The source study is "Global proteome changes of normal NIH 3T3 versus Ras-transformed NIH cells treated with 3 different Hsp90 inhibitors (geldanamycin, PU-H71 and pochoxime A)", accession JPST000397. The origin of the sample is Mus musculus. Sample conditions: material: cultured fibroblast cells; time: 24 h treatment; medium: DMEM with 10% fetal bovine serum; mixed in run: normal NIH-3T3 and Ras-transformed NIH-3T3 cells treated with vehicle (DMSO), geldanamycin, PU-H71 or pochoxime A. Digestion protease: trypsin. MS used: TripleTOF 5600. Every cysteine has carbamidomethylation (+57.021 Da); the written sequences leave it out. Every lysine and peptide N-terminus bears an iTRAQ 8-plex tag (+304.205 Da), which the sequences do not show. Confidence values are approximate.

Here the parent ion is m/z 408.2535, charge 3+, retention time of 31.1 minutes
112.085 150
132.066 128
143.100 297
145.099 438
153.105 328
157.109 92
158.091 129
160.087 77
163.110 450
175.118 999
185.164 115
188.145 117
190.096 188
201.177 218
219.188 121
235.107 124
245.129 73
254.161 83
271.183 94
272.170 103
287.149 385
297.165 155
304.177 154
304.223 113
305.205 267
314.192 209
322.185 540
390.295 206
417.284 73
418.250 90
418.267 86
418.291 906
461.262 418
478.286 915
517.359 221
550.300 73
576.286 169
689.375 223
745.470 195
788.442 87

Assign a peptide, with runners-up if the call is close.
1. IVLDFRR | 0.99

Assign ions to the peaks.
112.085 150 Imm-R-NH3
132.066 128 ?
143.100 297 ?
145.099 438 ?
153.105 328 ?
157.109 92 y1-H2O
158.091 129 y1-NH3
160.087 77 ?
163.110 450 ?
175.118 999 y1
185.164 115 ?
188.145 117 ?
190.096 188 ?
201.177 218 ?
219.188 121 ?
235.107 124 ?
245.129 73 ?
254.161 83 ?
271.183 94 ?
272.170 103 ?
287.149 385 ?
297.165 155 y4²⁺
304.177 154 int FR
304.223 113 ?
305.205 267 ?
314.192 209 y2-NH3
322.185 540 ?
390.295 206 a1
417.284 73 ?
418.250 90 ?
418.267 86 ?
418.291 906 b1
461.262 418 y3-NH3
478.286 915 y3
517.359 221 b2
550.300 73 ?
576.286 169 y4-NH3
689.375 223 y5-NH3
745.470 195 b4
788.442 87 y6-NH3